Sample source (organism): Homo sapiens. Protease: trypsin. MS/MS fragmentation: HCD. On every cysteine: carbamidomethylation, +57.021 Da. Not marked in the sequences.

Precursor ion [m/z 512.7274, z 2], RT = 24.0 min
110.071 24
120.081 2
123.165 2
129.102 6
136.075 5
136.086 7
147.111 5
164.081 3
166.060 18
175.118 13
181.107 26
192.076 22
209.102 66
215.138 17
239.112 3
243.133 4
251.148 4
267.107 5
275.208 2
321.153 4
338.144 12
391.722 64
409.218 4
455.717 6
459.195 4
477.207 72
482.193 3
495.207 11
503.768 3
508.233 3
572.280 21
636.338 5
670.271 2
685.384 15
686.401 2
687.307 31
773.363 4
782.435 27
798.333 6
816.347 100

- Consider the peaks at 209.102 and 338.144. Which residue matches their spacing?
  The match is glutamate (E): gap 129.042, residue mass 129.043.

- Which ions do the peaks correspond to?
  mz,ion
175.118,y1
409.218,y3
572.280,y4
687.307,y5
816.347,y6
477.207,y7^2
209.102,b2
338.144,b3
321.153,y2-NH3
798.333,y6-H2O
181.107,a2
239.112,internal HE-CO
267.107,internal HE
110.071,Imm-H
136.075,Imm-Y

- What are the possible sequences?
  AHEDYAYR (99%)

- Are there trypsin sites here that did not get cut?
  No missed sites.

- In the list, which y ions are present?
  y1, y3, y4, y5, y6 and y7.